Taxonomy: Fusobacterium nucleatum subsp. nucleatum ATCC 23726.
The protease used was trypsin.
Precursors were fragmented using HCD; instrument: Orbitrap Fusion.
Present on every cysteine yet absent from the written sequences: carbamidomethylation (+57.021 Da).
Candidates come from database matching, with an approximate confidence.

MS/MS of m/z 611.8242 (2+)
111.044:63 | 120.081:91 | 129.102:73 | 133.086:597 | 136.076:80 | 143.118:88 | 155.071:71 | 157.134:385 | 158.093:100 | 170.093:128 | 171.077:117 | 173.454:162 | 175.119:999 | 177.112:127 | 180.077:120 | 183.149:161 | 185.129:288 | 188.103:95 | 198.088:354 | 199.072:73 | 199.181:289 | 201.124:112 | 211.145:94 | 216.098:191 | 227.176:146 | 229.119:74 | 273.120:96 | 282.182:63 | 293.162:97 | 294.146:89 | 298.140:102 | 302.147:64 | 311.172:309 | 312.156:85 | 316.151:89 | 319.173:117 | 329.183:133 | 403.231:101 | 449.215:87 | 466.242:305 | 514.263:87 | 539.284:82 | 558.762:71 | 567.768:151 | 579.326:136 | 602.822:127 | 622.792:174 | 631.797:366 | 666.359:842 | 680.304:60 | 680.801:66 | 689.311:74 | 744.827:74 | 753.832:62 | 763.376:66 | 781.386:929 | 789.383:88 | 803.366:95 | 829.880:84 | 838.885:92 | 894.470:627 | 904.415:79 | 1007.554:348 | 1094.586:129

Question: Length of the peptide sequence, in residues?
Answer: It contains 11 residues.

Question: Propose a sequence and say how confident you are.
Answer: {"QSIIDSIFSGR": 0.99}

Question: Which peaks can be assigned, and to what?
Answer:
175.119 → y1
781.386 → y7
666.359 → y6
894.470 → y8
198.088 → b2-H2O
1007.554 → y9
311.172 → b3-H2O
466.242 → y4
199.181 → internal-II-CO
216.098 → b2
227.176 → internal-II
579.326 → y5
329.183 → b3
1094.586 → y10
602.822 → p-H2O++
319.173 → y3
201.124 → internal-SI
298.140 → internal-IDS-H2O
158.093 → y1-NH3
188.103 → a2
120.081 → imm F
316.151 → internal-IDS
449.215 → y4-NH3
312.156 → b3-NH3
539.284 → b5-H2O
229.119 → internal-ID
199.072 → b2-NH3
763.376 → y7-H2O
302.147 → y3-NH3